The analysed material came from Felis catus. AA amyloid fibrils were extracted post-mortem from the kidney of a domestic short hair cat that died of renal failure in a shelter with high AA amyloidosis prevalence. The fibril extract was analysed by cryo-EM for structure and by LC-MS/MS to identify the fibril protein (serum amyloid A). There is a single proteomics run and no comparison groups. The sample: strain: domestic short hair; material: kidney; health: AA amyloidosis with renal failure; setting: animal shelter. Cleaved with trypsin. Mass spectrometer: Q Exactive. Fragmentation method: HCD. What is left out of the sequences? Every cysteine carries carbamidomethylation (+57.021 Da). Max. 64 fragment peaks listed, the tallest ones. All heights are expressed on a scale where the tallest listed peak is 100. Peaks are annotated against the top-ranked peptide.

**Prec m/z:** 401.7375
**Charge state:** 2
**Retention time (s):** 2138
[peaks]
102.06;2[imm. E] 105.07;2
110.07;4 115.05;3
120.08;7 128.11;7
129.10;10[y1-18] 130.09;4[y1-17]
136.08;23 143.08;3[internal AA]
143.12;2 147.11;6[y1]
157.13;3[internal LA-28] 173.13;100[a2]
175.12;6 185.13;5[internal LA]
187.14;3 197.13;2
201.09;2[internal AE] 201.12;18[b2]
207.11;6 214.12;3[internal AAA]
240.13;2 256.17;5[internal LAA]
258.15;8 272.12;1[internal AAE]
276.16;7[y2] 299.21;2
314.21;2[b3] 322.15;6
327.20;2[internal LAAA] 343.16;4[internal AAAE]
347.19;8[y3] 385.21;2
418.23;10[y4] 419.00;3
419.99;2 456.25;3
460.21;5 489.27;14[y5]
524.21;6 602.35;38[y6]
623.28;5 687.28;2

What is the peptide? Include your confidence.
SILAAAEK (secure, 99%)

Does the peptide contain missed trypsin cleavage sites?
None present.